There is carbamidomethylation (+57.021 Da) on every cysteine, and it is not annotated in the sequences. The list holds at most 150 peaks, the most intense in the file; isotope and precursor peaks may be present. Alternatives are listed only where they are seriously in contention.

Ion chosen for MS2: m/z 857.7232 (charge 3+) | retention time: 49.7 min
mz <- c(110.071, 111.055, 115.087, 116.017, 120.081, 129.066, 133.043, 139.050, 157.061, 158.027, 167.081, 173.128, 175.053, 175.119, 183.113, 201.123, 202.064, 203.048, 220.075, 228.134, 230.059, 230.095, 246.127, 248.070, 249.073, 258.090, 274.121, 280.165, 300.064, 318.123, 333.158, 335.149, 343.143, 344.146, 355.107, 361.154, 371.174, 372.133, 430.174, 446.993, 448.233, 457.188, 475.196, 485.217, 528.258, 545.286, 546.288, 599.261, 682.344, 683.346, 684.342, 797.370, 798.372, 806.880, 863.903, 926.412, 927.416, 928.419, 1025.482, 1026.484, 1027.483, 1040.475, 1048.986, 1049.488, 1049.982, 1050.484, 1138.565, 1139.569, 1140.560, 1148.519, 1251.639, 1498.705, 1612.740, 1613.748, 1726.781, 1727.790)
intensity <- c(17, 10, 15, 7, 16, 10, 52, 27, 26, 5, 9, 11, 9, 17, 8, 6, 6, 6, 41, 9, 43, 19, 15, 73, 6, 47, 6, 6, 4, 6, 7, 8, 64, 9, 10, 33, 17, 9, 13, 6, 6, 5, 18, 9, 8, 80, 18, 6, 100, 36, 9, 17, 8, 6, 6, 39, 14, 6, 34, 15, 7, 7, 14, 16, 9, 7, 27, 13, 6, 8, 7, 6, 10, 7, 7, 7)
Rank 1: CSINPCLNGGSCLLVEDHPLCR
Chance of being right: 99%
Mass error: -0.8 ppm
Backbone bonds with an ion: 16 of 21
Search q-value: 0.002
Source protein: Coagulation factor XII (F12, Q80YC5)
Observed mass: 2570.148 Da
Cleavage: one end was not made by the enzyme
Residues whose order the peaks leave open: C1-S2, P5-L7, S11-C12
Fragment ions: 682.34 y5 | 545.29 y4 | 248.07 b2 | 343.14 b3-H2O | 133.04 a1 | 258.09 int PC | 230.06 b2-H2O | 220.08 a2 | 926.41 y7 | 683.35 y5 isotope | 1025.48 y8 | 361.15 b3 | 1138.57 y9 | 230.10 int PC-CO | 475.20 b4 | 546.29 y4 isotope | 371.17 int PCL | 797.37 y6 | 175.12 y1 | 110.07 immonium H | 1049.49 y18^2+ isotope | 1026.48 y8 isotope | 246.13 int CL-CO | 927.42 y7 isotope | 1048.99 y18^2+ | 1139.57 y9 isotope | 173.13 int SI-CO | 1612.74 y14 | 1049.98 y18^2+ 2nd isotope | 344.15 int VED | 485.22 int INPC | 228.13 int IN | 372.13 int NPC | 335.15 y2 | 798.37 y6 isotope | 183.11 int SI-H2O | 528.26 y4-NH3 | 1251.64 y10 | 333.16 a3 | 1040.48 y18-NH3^2+ | 1050.48 y18^2+ 3rd isotope | 1613.75 y14 isotope | 1027.48 y8 2nd isotope | 201.12 int SI | 599.26 int PCLNGG | 806.88 y14^2+ | 249.07 b2 isotope | 1498.71 y12 | 928.42 y7 2nd isotope | 318.12 y2-NH3 | 448.23 y3 | 863.90 y15^2+ | 274.12 int CL | 457.19 b4-H2O

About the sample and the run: This one is from Mus musculus. Recorded for this sample: strain: CD1; material: plasma; extract: heparin-bound fraction; health: normal pancreas. enzyme=trypsin. The data come from Q Exactive.